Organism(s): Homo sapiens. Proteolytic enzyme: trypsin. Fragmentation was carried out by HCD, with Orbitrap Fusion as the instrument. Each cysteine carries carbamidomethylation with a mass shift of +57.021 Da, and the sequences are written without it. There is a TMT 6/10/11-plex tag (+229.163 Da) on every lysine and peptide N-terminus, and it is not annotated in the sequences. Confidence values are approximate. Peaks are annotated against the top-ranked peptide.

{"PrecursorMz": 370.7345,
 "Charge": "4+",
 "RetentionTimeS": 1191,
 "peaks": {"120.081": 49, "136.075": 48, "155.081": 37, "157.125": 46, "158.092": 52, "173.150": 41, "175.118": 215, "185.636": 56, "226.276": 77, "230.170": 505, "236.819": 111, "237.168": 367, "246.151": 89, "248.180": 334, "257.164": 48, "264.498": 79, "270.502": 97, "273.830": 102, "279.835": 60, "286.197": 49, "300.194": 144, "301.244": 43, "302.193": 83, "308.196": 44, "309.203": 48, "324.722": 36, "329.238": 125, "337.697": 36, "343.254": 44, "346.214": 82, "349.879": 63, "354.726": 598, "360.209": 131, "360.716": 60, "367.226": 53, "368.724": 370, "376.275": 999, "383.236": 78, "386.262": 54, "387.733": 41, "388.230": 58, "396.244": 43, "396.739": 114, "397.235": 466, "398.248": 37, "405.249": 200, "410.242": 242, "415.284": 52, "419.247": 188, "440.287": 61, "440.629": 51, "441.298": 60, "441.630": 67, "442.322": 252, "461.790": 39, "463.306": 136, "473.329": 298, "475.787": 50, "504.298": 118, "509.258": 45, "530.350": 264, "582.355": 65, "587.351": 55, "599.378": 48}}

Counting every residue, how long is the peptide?
The peptide is 9 residues long.

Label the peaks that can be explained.
mz,ion
376.275,y1+
473.329,y2+
237.168,y2++
530.350,y3+
599.378,b3+
300.194,b3++
368.724,b4++
246.151,b4+++
419.247,b5++
279.835,b5+++
475.787,b6++
504.298,b7++
257.164,y3-NH3++
582.355,b3-NH3+
360.209,b4-NH3++
410.242,b5-H2O++
155.081,internal GP
230.170,cleaved tag

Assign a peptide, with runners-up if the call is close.
RVNHTLGPK (99%)